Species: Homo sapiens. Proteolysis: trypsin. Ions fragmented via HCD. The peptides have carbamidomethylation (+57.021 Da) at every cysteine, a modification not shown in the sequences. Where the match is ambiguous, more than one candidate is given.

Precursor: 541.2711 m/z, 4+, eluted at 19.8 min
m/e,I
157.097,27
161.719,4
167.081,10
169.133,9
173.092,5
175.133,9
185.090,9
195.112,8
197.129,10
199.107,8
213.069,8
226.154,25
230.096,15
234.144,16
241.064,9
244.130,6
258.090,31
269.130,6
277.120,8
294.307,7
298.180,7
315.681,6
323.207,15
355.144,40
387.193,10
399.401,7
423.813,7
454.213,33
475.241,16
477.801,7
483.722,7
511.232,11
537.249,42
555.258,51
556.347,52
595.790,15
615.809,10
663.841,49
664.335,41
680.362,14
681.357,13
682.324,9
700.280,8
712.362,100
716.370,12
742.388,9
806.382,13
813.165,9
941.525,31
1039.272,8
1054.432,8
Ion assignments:
mz,ion
234.144,y2+
556.347,y5+
716.370,y6+
941.525,y8+
663.841,y11++
712.362,y12++
475.241,y12+++
258.090,b2+
355.144,b3+
454.213,b4+
555.258,b5+
537.249,b5-H2O+
230.096,a2+
157.097,internal PS-CO
167.081,internal PS-H2O
169.133,internal PV-CO
185.090,internal PS
195.112,internal PP
197.129,internal PV
199.107,internal TP
226.154,internal PK
323.207,internal PPK
Top candidate: CPPVTPSPPCQPKCPPKSK (99%)
Mods: only the fixed ones
Formula: C93H152N26O27S3
Monoisotopic mass: 2161.0482 Da
Precursor error: +3.3 ppm
Neutral mass: 2161.055 Da
Residues the ladder does not order: C1-P2, P6-S7, P9-Q11, P12-K13, P15-K17, S18-K19